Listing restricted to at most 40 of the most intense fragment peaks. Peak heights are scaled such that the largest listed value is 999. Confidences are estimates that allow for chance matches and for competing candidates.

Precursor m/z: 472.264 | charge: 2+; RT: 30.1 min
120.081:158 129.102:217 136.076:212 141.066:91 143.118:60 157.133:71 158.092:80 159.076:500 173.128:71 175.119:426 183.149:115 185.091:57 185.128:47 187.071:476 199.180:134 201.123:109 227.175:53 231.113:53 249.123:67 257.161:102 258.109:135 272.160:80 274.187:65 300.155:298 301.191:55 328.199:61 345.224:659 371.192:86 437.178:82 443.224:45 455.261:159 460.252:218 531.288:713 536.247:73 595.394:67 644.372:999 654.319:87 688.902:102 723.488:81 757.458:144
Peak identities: {"157.133": "AI-CO internal", "158.092": "y(1)-NH3", "159.076": "a(2)", "175.119": "y(1)", "185.128": "AI internal", "187.071": "b(2)", "199.180": "IL-CO internal", "227.175": "IL internal", "257.161": "y(2)-NH3", "258.109": "ADA internal", "272.160": "a(3)", "274.187": "y(2)", "300.155": "b(3)", "328.199": "y(3)-NH3", "345.224": "y(3)", "371.192": "LADA internal", "443.224": "y(4)-NH3", "460.252": "y(4)", "531.288": "y(5)", "644.372": "y(6)", "757.458": "y(7)"}
ID: DAILADAVR [near certain, 99%]
Chemical formula: C40H70N12O14
Intensity explained: 74%
Backbone bonds with an ion: 7 of 8
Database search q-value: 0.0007
Protein match: Pyruvate carboxylase (AA0117_g6085, A0A177DP67)
Residues: 300-308
Precursor neutral mass: 942.513 Da

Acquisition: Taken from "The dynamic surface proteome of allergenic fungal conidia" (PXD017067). Live conidia washed in ammonium bicarbonate, shaved with trypsin for 5 min, filtered and dried; secreted proteins purified by C4 SPE and digested. Nano-RSLC C18 reversed-phase, Q Exactive Plus/HF, positive mode, Top10 DDA with HCD. Conditions of this sample: organism: Alternaria alternata; material: resting conidia. The digesting enzyme was trypsin.